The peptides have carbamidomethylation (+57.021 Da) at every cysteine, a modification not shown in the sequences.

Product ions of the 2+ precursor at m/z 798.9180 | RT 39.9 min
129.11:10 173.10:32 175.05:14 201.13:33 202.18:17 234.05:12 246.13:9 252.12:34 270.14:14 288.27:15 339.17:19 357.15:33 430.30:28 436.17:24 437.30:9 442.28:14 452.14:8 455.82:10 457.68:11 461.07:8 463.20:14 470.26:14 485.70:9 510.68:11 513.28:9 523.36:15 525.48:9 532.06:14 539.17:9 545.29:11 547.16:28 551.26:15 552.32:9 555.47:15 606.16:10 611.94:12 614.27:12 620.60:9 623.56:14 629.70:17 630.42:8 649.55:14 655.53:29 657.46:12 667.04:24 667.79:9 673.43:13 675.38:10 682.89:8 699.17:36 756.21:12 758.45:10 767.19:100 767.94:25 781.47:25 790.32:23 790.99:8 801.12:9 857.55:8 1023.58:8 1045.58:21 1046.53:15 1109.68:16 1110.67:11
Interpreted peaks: [(175.05, "y1 +R"), (246.13, "y2 +A"), (430.30, "y4 +LA"), (545.29, "y5 +D"), (673.43, "y6 +K"), (1109.68, "y10"), (555.47, "y10^2"), (611.94, "y11^2 +I"), (699.17, "y13^2 +SS"), (201.13, "b2 +SL"), (288.27, "b3 +S"), (270.14, "b3-H2O"), (357.15, "b4-H2O"), (470.26, "b5-H2O"), (173.10, "a2"), (655.53, "y12^2 or y6-H2O"), (1110.67, "y10 13C")]
Proposed peptide: SLSSISTTM(ox)KDLAAR [secure]
Chemical formula: C65H117N19O25S
Residues whose order the peaks leave open: S1-L2, S6-M9, L12-A13

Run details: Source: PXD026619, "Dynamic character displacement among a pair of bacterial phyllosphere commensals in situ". The study's record names Rhizobium sp. Leaf68 and Sphingomonas sp. Leaf257. The proteins were cleaved with trypsin. Instrument: Orbitrap Fusion (fragmentation by HCD). Fragments were measured at unit resolution, so match them within 0.5 m/z.